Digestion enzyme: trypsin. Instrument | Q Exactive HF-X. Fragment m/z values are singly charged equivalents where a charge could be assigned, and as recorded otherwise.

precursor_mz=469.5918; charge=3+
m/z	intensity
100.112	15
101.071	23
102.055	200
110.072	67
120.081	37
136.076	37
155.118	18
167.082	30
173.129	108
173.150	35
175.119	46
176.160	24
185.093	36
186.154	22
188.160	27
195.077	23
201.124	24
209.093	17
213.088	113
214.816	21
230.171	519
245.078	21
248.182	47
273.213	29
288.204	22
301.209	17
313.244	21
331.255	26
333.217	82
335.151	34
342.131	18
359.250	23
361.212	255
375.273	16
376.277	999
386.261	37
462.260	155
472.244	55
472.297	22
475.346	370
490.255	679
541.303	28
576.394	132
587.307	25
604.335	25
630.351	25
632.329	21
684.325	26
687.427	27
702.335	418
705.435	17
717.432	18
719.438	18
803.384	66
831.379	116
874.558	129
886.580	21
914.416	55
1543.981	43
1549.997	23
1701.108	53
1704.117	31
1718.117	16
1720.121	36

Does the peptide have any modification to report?
Yep: a TMT 6/10/11-plex tag on the N-terminus and a TMT 6/10/11-plex tag on K8.

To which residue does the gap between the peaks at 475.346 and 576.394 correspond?
Here the gap is 101.048, a match for threonine (T) with its residue mass of 101.048.

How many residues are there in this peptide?
Peptide length = 8 residues.

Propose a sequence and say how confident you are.
[TMT6plex]-MEPDETVK[TMT6plex]
Reliability: 99%

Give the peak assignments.
102.055 is imm(E), 173.129 is internal-TV-CO, 185.093 is internal-PD-CO, 201.124 is internal-TV, 213.088 is internal-PD, 230.171 is whole tag, 245.078 is internal-DE, 333.217 is a1, 342.131 is internal-EPD, 359.250 is y1-NH3, 361.212 is b1, 376.277 is y1, 462.260 is a2, 472.244 is b2-H2O, 475.346 is y2, 490.255 is b2, 576.394 is y3, 587.307 is b3, 684.325 is b4-H2O, 687.427 is y4-H2O, 702.335 is b4, 705.435 is y4, 803.384 is a5, 831.379 is b5, 914.416 is b6-H2O

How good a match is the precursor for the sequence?
The deviation from the calculated m/z of 469.5916 is +0.5 ppm.

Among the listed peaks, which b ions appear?
b1, b2, b3, b4 and b5.

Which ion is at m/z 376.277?
It is y1 at m/z 376.277: the last residue (K), charge 1+.